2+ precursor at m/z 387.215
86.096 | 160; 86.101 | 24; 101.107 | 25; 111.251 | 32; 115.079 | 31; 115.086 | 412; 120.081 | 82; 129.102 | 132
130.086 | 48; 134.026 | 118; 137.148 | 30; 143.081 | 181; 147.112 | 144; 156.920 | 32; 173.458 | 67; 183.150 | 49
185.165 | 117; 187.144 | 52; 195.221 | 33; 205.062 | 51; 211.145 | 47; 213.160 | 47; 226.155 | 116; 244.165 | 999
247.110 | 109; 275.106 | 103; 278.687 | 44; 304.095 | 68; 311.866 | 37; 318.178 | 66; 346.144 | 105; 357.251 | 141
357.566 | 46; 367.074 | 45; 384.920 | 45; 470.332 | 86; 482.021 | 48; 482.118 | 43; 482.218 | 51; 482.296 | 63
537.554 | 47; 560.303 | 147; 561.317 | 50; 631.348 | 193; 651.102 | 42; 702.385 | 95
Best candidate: AAC(+58.01)LLPK (0.99)
Cleavages seen: 6 of 6
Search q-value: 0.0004
Protein match: Albumin (ALB, P02768)
Organism: Homo sapiens
Measured neutral mass: 772.415 Da
Identified fragments:
86.096 L/I immonium
101.107 K immonium
115.086 a2
129.102 y1-H2O
130.086 y1-NH3
143.081 b2
147.112 y1
183.150 LP-CO internal
211.145 LP internal
226.155 y2-H2O
244.165 y2
247.110 C(+58.01)L-CO internal
275.106 C(+58.01)L internal
304.095 b3
346.144 AC(+58.01)L internal
357.251 y3
470.332 y4
631.348 y5
702.385 y6

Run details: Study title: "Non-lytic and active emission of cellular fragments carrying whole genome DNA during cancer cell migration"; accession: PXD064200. Species: Mus musculus. The study characterises large non-lytic cellular fragments, termed motile vesicles (MoVes), released by migrating cancer cells, and asks whether they carry genomic DNA and distinct proteins. Vesicle proteins isolated from the conditioned medium of mouse 4T1 breast cancer cells were profiled by LC-MS/MS. Only one run is deposited here, so no comparisons are supported. Digestion of the proteins employed trypsin. Data acquired on Orbitrap Fusion.